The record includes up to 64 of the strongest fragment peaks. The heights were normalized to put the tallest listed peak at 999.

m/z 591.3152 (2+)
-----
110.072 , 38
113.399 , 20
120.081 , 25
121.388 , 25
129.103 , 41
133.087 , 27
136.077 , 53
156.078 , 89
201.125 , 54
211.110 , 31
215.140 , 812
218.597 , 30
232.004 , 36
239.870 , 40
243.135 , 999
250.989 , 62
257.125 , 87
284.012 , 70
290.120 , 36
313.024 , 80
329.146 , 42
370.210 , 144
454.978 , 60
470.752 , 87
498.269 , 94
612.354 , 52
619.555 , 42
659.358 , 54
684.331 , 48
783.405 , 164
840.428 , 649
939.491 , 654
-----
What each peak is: 156.078 (y(1)), 257.125 (y(2)), 370.210 (y(3)), 498.269 (y(4)), 783.405 (y(7)), 840.428 (y(8)), 939.491 (y(9)), 243.135 (b(2)), 215.140 (a(2)), 329.146 (internal VGGD), 110.072 (Imm-H)
Hits:
* LEVGGDIQLTH 0.99
Modified residues: none
Molecular formula: C51H84N14O18
Precursor mass error: +6.0 ppm
Neutral mass: 1180.616 Da
Stretches of unproven order: L1-E2, G5-I7

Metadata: The sample analysed here came from Homo sapiens. Fragmented using HCD.